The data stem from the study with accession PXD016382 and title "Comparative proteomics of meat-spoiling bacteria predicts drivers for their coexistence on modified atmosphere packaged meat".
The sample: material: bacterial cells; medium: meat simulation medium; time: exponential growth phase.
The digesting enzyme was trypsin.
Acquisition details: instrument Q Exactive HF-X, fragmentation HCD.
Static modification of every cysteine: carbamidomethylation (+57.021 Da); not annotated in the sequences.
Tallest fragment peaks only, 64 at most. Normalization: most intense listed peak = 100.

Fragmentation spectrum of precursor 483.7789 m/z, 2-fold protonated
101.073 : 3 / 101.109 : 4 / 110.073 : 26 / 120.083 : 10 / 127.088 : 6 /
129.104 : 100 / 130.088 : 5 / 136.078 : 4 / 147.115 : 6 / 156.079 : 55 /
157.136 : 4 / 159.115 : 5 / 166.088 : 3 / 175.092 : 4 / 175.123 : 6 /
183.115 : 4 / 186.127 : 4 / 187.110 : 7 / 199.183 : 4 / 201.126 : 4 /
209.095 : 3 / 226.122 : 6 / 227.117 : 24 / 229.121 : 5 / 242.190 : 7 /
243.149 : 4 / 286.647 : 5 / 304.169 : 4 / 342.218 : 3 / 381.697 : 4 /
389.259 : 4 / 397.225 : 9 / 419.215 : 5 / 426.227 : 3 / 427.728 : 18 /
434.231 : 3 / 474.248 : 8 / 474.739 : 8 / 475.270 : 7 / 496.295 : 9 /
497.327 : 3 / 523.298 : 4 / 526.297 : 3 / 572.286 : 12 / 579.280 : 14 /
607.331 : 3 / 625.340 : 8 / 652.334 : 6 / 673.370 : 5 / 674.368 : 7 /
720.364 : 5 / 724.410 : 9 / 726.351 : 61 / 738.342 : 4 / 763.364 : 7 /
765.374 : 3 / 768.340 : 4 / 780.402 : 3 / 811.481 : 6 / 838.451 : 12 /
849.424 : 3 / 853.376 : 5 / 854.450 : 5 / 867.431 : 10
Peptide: KNVEVGIAH (near certain)
Formula: C42H71N13O13
Theoretical neutral mass: 965.5294 Da
Precursor mass error: +14.3 ppm
Cleavages seen: 7 of 8
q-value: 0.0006
Protein match: Small ribosomal subunit protein uS11 (rpsK, A0AAW9K0P6)
Protein positions: 14-22
Species: Carnobacterium maltaromaticum
Fragment matches: 101.109: a1, 110.073: imm. H, 156.079: y1, 226.122: b2-NH3, 227.117: y2, 243.149: b2, 304.169: y6-H2O 2+, 342.218: b3, 397.225: y4, 475.270: parent-NH3 2+, 496.295: y5, 607.331: y6-H2O, 625.340: y6, 724.410: y7, 811.481: b8, 838.451: y8